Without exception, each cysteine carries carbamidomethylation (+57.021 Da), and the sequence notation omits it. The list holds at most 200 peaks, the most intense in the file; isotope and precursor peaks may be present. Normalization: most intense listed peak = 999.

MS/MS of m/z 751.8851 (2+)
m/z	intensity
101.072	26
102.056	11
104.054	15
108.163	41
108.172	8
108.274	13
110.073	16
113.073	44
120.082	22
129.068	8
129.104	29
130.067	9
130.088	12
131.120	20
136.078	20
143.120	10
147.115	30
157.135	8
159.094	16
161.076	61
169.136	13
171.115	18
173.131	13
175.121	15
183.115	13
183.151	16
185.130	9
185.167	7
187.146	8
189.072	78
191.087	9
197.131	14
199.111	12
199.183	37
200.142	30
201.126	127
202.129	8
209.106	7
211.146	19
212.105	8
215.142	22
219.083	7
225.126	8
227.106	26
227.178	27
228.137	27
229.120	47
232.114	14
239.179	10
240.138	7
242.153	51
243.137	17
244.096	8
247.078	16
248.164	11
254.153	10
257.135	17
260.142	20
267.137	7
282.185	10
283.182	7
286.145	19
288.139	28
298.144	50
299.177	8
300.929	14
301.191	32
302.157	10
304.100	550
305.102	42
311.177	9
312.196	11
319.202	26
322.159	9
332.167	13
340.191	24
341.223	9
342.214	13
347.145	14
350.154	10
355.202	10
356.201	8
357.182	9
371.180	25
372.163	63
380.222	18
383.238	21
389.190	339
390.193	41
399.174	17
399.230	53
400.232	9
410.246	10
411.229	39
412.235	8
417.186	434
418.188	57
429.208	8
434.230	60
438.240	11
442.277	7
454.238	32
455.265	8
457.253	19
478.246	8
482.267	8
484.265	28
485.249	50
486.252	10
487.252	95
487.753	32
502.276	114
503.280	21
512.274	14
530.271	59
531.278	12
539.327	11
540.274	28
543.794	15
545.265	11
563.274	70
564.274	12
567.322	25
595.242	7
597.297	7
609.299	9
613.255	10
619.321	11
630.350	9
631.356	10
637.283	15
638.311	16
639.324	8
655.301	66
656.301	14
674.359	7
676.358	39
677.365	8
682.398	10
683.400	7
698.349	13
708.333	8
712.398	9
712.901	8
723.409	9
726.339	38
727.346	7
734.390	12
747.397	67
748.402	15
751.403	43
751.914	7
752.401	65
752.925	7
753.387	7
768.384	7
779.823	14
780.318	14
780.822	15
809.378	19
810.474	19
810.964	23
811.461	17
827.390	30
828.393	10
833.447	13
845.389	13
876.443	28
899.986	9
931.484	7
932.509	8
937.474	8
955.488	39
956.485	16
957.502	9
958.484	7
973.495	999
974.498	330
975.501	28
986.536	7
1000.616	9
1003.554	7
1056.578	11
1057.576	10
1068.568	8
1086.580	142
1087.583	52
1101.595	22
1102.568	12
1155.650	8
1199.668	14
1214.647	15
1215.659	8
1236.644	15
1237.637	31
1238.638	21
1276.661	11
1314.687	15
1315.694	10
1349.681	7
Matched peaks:
147.12: y1 +K
248.16: y2 +T
319.20: y3 +A
434.23: y4 +D
563.27: y5 +E
676.36: y6 +I
747.40: y7 +A
876.44: y8 +E
973.50: y9 +P
487.25: y9(2+)
1086.58: y10 +I
543.79: y10(2+)
1199.67: y11 +I
1314.69: y12 +D
189.07: b2 +GM
304.10: b3 +D
417.19: b4 +I
530.27: b5 +I
129.10: y1-18
130.09: y1-17
301.19: y3-18
545.27: y5-18
955.49: y9-18
478.25: y9-18(2+)
1068.57: y10-18
399.17: b4-18
161.08: a2
389.19: a4
502.28: a5
157.14: int AI-28
183.15: int IP-28
185.13: int AI
199.11: int PE-28
199.18: int II-28
201.13: int DI-28
211.15: int IP
215.14: int IE-28
219.08: int MD-28
225.13: int IE-18
227.11: int PE
227.18: int II
229.12: int DI
243.14: int IE
247.08: int MD
298.14: int PEA
340.19: int IPE
411.23: int IPEA
540.27: int PEAIE
655.30: int PEAIED
102.06: imm(E)
104.05: imm(M)
202.13: int DI-28 iso1
305.10: b3 iso1
390.19: a4 iso1
412.24: int IPEA iso1
418.19: b4 iso1
487.75: y9(2+) iso1
503.28: a5 iso1
531.28: b5 iso1
564.27: y5 iso1
656.30: int PEAIED iso1
677.37: y6 iso1
748.40: y7 iso1
956.49: y9-18 iso1
974.50: y9 iso1
975.50: y9 iso2
1087.58: y10 iso1
1315.69: y12 iso1
First choice: GMDIIPEAIEDATK
Posterior probability: 99%
Alternatives: none
Mods: none
Monoisotopic mass: 1501.7334 Da
Matched intensity: 70%
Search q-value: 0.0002
Protein's organism: Carnobacterium maltaromaticum
Measured neutral mass: 1501.756 Da
Order not fixed by the main ion series: G1-M2

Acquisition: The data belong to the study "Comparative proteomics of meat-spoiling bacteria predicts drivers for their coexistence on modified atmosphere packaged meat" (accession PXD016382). Sample details: material: bacterial cells; medium: meat simulation medium; time: exponential growth phase. The digesting enzyme was trypsin. Mass spectrometer Q Exactive HF-X, fragmentation HCD.